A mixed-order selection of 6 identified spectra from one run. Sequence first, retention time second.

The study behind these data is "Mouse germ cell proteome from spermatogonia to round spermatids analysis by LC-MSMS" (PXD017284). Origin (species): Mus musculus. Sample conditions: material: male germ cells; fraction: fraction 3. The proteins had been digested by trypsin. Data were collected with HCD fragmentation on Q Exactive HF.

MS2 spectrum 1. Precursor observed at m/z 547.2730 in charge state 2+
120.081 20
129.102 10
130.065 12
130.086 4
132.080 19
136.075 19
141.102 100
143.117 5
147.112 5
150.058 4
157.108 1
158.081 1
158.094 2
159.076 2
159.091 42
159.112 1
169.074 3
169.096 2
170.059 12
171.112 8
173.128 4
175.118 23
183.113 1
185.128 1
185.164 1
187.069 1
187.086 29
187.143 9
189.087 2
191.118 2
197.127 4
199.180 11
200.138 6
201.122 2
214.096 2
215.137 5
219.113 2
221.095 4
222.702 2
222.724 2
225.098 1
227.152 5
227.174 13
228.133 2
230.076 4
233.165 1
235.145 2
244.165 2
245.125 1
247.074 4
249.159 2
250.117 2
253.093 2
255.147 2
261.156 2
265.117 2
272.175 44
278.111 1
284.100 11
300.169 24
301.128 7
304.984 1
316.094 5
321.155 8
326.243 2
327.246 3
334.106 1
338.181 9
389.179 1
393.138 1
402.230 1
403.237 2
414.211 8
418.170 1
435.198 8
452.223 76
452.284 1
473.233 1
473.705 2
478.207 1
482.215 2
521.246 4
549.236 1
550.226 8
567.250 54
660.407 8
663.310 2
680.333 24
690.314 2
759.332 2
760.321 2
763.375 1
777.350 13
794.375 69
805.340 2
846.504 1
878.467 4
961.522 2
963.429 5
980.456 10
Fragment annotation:
y1 +R 175.118
y2 +Y 338.181
y3 +N 452.223
y4 +N[+0.9840] 567.250
y5 +L 680.333
y6 +N 794.375
y7 +W 980.456
b2 +LW 300.169
b3 +N 414.211
y1-H2O 157.108
y1-NH3 158.094
y2-NH3 321.155
y3-NH3 435.198
y4-H2O 549.236
y4-NH3 550.226
y5-NH3 663.310
y6-NH3 777.350
y6-NH3(2+) 389.179
y7-NH3 963.429
y7-NH3(2+) 482.215
a2 272.175
int NL-CO 200.138
int NL 228.133
int N[+0.9840]N 230.076
int NY-CO 250.117
int NY 278.111
int WN 301.128
int N[+0.9840]NY 393.138
Imm-Y 136.075
Imm-W 159.091
Putative peptide: LWNLN[+0.9840]NYR 0.99
Retention time: 57.4 min

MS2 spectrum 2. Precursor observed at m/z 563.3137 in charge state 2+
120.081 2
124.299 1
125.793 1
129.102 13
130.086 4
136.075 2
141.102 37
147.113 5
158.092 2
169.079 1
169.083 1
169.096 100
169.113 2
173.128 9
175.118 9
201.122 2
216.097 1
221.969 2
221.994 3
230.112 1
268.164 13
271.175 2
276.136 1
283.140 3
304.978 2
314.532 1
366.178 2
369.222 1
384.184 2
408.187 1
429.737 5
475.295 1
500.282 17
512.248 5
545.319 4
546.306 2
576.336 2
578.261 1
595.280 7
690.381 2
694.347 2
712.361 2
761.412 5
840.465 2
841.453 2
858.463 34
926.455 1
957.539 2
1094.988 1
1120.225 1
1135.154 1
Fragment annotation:
y1 +K 147.113
y4 +QTV 475.295
y5 +T 576.336
y6 +N 690.381
y7 +A 761.412
y8 +P 858.463
y8(2+) 429.737
y9 +V 957.539
b2 +PA 169.096
b3 +V 268.164
y1-H2O 129.102
y1-NH3 130.086
y8-H2O 840.465
y8-NH3 841.453
a2 141.102
int TV-CO 173.128
int TV 201.122
int NT 216.097
int TQ 230.112
int PAN 283.140
int PANT 384.184
int PANTQ 512.248
Putative peptide: PAVPANTQTVK 0.99
Retention time: 21.1 min

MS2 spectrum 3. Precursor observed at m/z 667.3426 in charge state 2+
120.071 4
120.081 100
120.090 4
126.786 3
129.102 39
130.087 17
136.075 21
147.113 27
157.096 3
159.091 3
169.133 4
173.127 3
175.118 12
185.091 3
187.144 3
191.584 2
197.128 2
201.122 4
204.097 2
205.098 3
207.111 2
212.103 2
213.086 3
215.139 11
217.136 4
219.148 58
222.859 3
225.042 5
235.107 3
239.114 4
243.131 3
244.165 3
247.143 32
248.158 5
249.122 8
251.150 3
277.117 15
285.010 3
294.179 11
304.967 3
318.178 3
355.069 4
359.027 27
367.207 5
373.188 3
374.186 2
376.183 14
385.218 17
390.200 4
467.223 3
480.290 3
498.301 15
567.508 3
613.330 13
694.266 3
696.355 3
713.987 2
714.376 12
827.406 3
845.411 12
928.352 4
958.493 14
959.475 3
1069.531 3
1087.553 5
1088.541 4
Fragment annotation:
y1 +K 147.113
y2 +T 248.158
y3 +H 385.218
y4 +L 498.301
y5 +N[+0.9840] 613.330
y6 +T 714.376
y7 +M 845.411
y8 +L 958.493
y9 +E 1087.553
b2 +VF 247.143
b3 +E 376.183
y1-H2O 129.102
y1-NH3 130.087
y3-H2O 367.207
y4-H2O 480.290
y6-H2O 696.355
y7-H2O 827.406
y9-H2O 1069.531
a2 219.148
int EL-CO 215.139
int HT 239.114
int EL 243.131
int FE-CO 249.122
int LH 251.150
int FE 277.117
int FEL 390.200
int TN[+0.9840]LH 467.223
Imm-F 120.081
Putative peptide: VFELMTN[+0.9840]LHTK 0.99
Retention time: 60.1 min

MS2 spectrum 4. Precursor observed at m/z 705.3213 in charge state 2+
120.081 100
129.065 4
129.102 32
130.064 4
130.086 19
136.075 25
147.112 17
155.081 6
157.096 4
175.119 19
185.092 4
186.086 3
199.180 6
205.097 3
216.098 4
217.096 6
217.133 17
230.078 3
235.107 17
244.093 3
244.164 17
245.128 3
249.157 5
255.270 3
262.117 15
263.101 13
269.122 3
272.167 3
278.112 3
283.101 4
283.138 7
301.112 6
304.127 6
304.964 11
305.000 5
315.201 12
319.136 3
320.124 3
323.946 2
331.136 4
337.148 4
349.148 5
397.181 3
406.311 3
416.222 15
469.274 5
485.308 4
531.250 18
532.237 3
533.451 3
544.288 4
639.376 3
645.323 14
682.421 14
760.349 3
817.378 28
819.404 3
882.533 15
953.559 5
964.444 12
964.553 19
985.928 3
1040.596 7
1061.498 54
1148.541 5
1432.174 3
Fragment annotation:
y1 +R 175.119
y4 +GPS 416.222
y5 +Q 544.288
y6 +T 645.323
y7 +N[+0.9840] 760.349
y8 +G 817.378
y9 +F 964.444
y10 +P 1061.498
y10(2+) 531.250
y11 +S 1148.541
b3 +GGF 262.117
b4 +S 349.148
y2-NH3 245.128
b4-H2O 331.136
int GP 155.081
int SP-CO 157.096
int SP 185.092
int QG 186.086
int GF 205.097
int FS-H2O 217.096
int FS 235.107
int QGP 283.138
int FGN[+0.9840] 320.124
Imm-F 120.081
Putative peptide: GGFSPFGN[+0.9840]TQGPSR 0.99
Retention time: 51.6 min

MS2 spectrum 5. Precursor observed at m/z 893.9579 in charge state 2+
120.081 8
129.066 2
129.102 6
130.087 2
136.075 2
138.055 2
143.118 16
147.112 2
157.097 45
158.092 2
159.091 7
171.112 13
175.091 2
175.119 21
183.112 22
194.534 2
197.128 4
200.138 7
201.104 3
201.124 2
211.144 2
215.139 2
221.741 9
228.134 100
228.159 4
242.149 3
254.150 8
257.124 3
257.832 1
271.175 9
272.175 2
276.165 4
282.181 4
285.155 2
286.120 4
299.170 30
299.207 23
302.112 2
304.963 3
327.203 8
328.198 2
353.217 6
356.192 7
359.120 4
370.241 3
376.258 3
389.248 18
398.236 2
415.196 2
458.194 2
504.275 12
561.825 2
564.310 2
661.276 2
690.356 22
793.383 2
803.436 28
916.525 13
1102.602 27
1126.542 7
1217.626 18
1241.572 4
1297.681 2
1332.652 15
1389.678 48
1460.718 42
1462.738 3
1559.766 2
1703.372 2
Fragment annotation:
y1 +R 175.119
y2 +T 276.165
y3 +I 389.248
y4 +D 504.275
y5 +W 690.356
y6 +I 803.436
y7 +I 916.525
y8 +W 1102.602
y9 +D 1217.626
y10 +N[+0.9840] 1332.652
y11 +G 1389.678
y12 +A 1460.718
y13 +V 1559.766
b2 +VG 157.097
b3 +A 228.134
b4 +V 327.203
b5 +A 398.236
y1-NH3 158.092
a2 129.102
a3 200.138
a4 299.207
a5 370.241
int GA 129.066
int AV-CO 143.118
int AV 171.112
int IT-H2O 197.128
int IT 215.139
int AVA 242.149
int GAVA 299.170
int DW 302.112
int AGN[+0.9840]D 359.120
int DWI 415.196
Imm-W 159.091
Putative peptide: VGAVAGN[+0.9840]DWIIWDITR 0.99
Retention time: 83.5 min

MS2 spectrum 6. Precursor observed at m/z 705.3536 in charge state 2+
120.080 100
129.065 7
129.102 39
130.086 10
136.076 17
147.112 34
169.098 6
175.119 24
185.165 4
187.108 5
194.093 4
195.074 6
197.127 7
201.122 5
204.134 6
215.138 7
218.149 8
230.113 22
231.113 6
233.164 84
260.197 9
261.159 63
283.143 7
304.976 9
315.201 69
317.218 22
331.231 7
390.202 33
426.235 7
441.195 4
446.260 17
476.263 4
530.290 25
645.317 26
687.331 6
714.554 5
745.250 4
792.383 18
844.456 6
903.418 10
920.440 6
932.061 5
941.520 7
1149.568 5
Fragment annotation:
y1 +K 147.112
y2 +A 218.149
y3 +P 315.201
y5 +SQ 530.290
y6 +N[+0.9840] 645.317
y7 +F 792.383
y8 +Q 920.440
b2 +FL 261.159
y1-H2O 129.102
y1-NH3 130.086
y2-NH3 201.122
y4-NH3 426.235
y8-NH3 903.418
a2 233.164
int PA 169.098
int LT-H2O 197.127
int LT 215.138
int TQ 230.113
Imm-F 120.080
Putative peptide: FLTQQFN[+0.9840]SQPAK 0.99
Retention time: 42.5 min